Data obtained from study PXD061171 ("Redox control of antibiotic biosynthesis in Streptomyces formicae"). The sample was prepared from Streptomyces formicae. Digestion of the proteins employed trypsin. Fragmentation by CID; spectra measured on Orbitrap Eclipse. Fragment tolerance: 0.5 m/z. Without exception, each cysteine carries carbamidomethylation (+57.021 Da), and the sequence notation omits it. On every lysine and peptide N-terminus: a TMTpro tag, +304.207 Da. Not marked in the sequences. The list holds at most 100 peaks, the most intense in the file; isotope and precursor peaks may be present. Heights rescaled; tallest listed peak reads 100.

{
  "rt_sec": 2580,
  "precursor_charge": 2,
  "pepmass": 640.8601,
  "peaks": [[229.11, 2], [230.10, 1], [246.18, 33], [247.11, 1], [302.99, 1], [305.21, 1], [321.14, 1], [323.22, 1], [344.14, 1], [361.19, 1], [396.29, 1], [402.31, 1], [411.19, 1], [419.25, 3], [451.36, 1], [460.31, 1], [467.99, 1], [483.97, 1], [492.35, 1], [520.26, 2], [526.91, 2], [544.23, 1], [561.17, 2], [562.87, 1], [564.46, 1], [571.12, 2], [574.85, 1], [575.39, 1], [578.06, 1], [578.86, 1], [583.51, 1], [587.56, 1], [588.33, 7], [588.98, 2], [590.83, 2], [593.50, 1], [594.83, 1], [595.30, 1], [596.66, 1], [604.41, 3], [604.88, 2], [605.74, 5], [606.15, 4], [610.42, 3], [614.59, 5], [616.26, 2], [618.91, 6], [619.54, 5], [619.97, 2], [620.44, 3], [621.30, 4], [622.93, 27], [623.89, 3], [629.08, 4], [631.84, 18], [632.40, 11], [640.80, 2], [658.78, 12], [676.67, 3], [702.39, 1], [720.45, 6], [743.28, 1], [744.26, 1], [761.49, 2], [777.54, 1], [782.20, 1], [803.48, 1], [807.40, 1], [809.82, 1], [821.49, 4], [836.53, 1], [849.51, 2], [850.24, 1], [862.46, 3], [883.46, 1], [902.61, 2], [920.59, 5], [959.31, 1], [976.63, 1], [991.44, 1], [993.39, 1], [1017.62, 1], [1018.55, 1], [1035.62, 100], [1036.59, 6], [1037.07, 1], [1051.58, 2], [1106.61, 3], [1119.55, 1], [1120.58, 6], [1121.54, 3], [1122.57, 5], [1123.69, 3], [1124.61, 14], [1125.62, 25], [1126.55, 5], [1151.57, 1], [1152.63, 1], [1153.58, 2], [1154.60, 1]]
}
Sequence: NTTVTVDAR
Confidence: 99%
PTMs: only the fixed ones
Formula: C47[13C]7H94N14[15N]2O19
Share of listed intensity explained: 45%
Bond coverage: 7 of 8
Organism: Streptomyces formicae
Residues the ladder does not order: none
Labelled peaks: 229.11 y2-NH3 | 246.18 y2 | 419.25 b1 | 604.41 b3-NH3 | 621.30 b3 | 631.84 parent-H2O++ | 720.45 b4 | 821.49 b5 | 862.46 y8 | 902.61 b6-H2O | 920.59 b6 | 1035.62 b7 | 1036.59 b7 isotope | 1106.61 b8